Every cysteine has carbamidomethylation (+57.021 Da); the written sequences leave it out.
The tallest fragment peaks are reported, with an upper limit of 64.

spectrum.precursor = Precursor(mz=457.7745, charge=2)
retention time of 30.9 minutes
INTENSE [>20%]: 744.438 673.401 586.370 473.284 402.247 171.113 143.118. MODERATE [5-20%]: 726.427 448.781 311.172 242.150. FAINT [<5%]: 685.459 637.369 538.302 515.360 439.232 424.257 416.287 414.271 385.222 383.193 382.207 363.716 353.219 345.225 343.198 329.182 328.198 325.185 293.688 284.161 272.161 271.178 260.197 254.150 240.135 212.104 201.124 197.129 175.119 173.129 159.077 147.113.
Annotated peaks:
mz,ion
175.119,y1 +R
345.225,y3 +GI
402.247,y4 +G
473.284,y5 +A
586.370,y6 +I
293.688,y6++
673.401,y7 +S
744.438,y8 +A
171.113,b2 +AV
242.150,b3 +A
329.182,b4 +S
271.178,y2-NH3
328.198,y3-NH3
385.222,y4-NH3
726.427,y8-H2O
363.716,y8-H2O++
311.172,b4-H2O
424.257,b5-H2O
143.118,a2
159.077,int(AS)
173.129,int(SI-CO)
201.124,int(SI)
254.150,int(ASI-H2O)
272.161,int(ASI)
343.198,int(ASIA)
Best hit: AVASIAGGIR, secure
Bonds covered: 7 of 9; Precursor neutral mass: 913.534 Da; Residues the ladder does not order: A1-V2, G8-I9

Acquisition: The sample originates from Homo sapiens. Fragmentation was carried out by HCD.